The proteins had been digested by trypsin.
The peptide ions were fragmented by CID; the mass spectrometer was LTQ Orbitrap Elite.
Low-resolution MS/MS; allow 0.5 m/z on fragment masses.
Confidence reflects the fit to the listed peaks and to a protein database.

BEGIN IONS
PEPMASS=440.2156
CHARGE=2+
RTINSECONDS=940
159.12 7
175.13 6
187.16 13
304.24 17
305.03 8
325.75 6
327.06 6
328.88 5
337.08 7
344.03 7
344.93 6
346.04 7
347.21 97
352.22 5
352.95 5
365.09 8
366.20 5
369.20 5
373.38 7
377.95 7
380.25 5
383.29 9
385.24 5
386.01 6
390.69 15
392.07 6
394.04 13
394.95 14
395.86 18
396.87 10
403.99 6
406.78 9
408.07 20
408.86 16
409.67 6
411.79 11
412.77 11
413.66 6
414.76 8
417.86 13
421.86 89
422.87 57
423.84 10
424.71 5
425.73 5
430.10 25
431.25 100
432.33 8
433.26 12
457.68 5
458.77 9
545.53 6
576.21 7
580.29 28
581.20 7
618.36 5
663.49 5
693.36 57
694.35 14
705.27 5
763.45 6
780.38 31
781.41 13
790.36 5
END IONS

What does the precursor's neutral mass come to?
Result 878.417 Da; calc: (m/z − 1.00728) × 2.

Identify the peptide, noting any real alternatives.
VSLM[+15.9949]EER
Estimated probability: 99%

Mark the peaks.
175.13 y1, 304.24 y2, 433.26 y3, 580.29 y4, 693.36 y5, 347.21 y5++, 780.38 y6, 390.69 y6++, 187.16 b2, 705.27 b6, 763.45 y6-NH3, 159.12 a2, 431.25 p-H2O++, 581.20 y4 iso1, 694.35 y5 iso1, 781.41 y6 iso1

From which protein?
tRNA threonylcarbamoyladenosine dehydratase (T(6)A37 dehydratase) (tcdA, A0A0U1MMC9), residues 78 to 84; it is shared, with other genes numbering 4.

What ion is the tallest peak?
Ion: p-H2O++. m/z: 431.25. Corresponds to the whole peptide after loss of water.

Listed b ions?
b2 and b6.

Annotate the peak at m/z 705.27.
It is b6 at m/z 705.27: the first 6 residues (VSLMEE), charge 1+.